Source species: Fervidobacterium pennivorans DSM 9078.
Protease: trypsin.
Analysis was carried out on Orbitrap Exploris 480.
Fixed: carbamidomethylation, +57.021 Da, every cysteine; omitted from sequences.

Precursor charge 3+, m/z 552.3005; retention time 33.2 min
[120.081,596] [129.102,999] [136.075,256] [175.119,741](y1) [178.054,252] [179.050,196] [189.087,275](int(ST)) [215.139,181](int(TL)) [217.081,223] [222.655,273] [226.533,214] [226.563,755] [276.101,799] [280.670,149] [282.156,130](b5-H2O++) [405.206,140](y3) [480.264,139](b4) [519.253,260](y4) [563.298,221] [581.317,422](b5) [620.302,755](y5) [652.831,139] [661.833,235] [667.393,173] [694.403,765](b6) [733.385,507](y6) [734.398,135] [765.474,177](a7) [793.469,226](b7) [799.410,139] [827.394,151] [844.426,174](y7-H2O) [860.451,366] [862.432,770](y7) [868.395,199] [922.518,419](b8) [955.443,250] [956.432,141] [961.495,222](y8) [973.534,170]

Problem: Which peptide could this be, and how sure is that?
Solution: RHVSTLVELTNTER
Match probability: 0.99